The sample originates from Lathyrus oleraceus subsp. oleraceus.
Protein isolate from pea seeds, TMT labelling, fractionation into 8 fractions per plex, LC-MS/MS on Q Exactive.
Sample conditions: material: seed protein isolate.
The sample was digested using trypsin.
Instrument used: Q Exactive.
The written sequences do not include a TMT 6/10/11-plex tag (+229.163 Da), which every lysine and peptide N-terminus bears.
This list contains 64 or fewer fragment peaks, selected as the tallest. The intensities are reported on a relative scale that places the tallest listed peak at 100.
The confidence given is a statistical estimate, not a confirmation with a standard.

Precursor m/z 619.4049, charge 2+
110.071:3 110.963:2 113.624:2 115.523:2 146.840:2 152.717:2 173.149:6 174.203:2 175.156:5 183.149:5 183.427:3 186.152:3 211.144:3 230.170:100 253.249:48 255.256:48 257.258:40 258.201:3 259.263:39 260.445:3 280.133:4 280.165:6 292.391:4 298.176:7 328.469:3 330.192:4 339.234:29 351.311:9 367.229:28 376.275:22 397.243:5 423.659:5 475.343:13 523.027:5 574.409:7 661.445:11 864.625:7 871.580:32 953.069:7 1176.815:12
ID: HPLSVVK (confidence 99%)
Mods: only the fixed ones
Precursor error: -0.6 ppm
Bonds covered: 5 of 6
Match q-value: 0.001
From protein: Fasciclin-like arabinogalactan protein 10 (KIW84_033783, A0A9D4XWT6)
Position in protein: 75-81
Residues whose order the peaks leave open: P2-L3
Fragment annotation: 376.275 -> y1; 475.343 -> y2; 574.409 -> y3; 661.445 -> y4; 871.580 -> y6; 367.229 -> b1; 339.234 -> a1; 280.165 -> PLS-H2O internal; 298.176 -> PLS internal; 397.243 -> PLSV internal; 110.071 -> imm H; 230.170 -> whole tag